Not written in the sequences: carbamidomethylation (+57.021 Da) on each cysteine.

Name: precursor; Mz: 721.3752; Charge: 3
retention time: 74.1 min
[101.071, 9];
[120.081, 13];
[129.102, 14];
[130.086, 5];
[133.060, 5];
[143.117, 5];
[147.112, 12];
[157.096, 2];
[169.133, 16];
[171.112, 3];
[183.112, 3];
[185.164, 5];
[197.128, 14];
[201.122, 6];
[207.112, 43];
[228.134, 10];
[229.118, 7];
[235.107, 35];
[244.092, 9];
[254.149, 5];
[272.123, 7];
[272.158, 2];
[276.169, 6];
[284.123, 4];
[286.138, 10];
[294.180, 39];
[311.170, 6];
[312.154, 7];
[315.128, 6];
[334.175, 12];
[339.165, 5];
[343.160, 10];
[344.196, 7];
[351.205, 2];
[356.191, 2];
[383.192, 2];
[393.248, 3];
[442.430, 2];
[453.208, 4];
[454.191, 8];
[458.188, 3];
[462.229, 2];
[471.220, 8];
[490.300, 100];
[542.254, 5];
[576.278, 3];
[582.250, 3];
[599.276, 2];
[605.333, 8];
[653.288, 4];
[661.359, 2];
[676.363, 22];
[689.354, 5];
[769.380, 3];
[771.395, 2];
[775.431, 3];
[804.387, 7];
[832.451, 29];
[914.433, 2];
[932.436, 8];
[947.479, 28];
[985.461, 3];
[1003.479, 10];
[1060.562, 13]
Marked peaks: 147.112 = y1 +K, 294.180 = y2 +F, 393.248 = y3 +V, 197.128 = y3 2+, 490.300 = y4 +P, 605.333 = y5 +D, 676.363 = y6 +A, 775.431 = y7 +V, 832.451 = y8 +G, 947.479 = y9 +D, 1060.562 = y10 +L, 235.107 = b2 +SF, 334.175 = b3 +V, 462.229 = b4 +Q, 576.278 = b6 +GG, 689.354 = b7 +I, 804.387 = b8 +D, 932.436 = b9 +Q, 1003.479 = b10 +A, 129.102 = y1-H2O, 130.086 = y1-NH3, 276.169 = y2-H2O, 914.433 = b9-H2O, 985.461 = b10-H2O, 207.112 = a2, 661.359 = a7, 143.117 = GI-CO internal, 157.096 = GV internal, 171.112 = GI internal, 201.122 = ID-CO internal, 228.134 = VQ internal, 229.118 = ID internal, 244.092 = DQ internal, 272.123 = DGV internal, 284.123 = ADP internal, 286.138 = GID internal, 312.154 = DPV internal, 315.128 = DQA internal, 343.160 = GGID internal, 344.196 = PVF internal, 356.191 = QGGI internal, 383.192 = VADP internal, 101.071 = imm Q, 120.081 = imm F
Candidate: SFVQGGIDQAVLDGVADPVFK
Confidence: 0.99
Calculated monoisotopic mass: 2161.1055 Da
Precursor error: -0.8 ppm
Share of listed intensity explained: 86%
Bond coverage: 18 of 20
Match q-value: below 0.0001
Protein: Transketolase (HMPREF9195_01906, A0AA87TEG7)
Precursor neutral mass: 2161.104 Da
Order not fixed by the main ion series: S1-F2

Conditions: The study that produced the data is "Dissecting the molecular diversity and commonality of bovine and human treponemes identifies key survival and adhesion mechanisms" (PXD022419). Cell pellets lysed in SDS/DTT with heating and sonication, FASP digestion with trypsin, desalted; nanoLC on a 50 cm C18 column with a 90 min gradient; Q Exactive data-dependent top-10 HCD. Recorded for this sample: material: cell pellet. Proteins were digested with trypsin. Mass spectrometer: Q Exactive.